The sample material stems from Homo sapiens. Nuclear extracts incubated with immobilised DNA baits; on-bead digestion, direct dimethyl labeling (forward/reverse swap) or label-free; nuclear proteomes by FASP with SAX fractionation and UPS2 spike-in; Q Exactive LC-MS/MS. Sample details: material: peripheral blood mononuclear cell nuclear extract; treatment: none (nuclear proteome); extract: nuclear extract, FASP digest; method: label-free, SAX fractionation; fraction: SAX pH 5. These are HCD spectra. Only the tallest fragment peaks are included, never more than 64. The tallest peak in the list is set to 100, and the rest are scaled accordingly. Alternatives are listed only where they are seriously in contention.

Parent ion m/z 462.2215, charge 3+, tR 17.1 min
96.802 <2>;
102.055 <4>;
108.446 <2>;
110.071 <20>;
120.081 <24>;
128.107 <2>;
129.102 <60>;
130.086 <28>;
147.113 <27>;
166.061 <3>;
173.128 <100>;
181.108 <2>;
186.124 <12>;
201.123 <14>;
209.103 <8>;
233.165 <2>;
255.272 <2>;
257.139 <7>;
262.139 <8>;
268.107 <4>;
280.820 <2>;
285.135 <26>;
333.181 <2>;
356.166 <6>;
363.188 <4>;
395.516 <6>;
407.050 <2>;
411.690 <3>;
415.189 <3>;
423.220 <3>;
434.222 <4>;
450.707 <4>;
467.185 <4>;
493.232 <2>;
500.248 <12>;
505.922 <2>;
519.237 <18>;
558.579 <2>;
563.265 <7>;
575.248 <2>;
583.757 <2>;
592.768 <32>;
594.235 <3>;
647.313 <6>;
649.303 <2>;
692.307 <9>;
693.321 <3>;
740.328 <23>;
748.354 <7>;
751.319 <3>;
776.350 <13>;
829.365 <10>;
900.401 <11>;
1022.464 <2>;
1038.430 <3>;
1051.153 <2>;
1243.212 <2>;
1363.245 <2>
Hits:
  SLFHAHEEATDK | 99%
Molecular formula: C60H89N17O21
Intensity explained: 77%
Species: Homo sapiens
Measured neutral mass: 1383.643 Da
Stretches of unproven order: none
Assigned peaks:
Imm-E 102.055
Imm-H 110.071
Imm-F 120.081
y1-H2O 129.102
y1-NH3 130.086
y1 147.113
a2 173.128
b2 201.123
y4-NH3²⁺ 209.103
internal-FH-CO 257.139
y2 262.139
internal-FH 285.135
y3 363.188
y10³⁺ 395.516
b7²⁺ 411.690
y7²⁺ 415.189
y4 434.222
y8²⁺ 450.707
internal-AHEE 467.185
internal-FHAH 493.232
y9²⁺ 519.237
y5 563.265
y10-H2O²⁺ 583.757
y10²⁺ 592.768
y11²⁺ 649.303
y6 692.307
y7 829.365
y8 900.401
b9 1022.464